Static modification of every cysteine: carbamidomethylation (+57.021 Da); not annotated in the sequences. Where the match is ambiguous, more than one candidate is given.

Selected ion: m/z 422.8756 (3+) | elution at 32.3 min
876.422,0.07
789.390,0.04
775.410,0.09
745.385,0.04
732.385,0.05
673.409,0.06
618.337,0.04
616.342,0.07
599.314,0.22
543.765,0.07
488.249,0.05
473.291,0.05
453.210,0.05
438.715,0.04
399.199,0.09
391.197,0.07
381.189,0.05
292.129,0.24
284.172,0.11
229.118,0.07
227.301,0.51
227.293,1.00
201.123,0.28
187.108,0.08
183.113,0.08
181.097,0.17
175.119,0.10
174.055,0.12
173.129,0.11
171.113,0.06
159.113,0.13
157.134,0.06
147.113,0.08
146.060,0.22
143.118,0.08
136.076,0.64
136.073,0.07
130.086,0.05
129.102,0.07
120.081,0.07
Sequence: YQVSW(kyn)SLDHK (prob. 90%)
Share of listed intensity explained: 35% | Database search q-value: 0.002 | Species: Homo sapiens | Neutral mass: 1265.605 Da
Ions assigned: 129.10 y1-18; 130.09 y1-17; 136.08 imm. Y; 147.11 y1; 284.17 y2; 292.13 b2; 381.19 y3-18; 391.20 b3; 399.20 y3; 438.72 y7^2; 453.21 int. SLDH; 488.25 y8^2; 543.77 y9-17^2; 599.31 y5; 789.39 y6; 876.42 y7

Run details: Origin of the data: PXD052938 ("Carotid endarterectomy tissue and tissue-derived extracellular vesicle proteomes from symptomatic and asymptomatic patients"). Species: Homo sapiens. The peptides come from proteins digested with trypsin. Measured on Orbitrap Exploris 480 (HCD).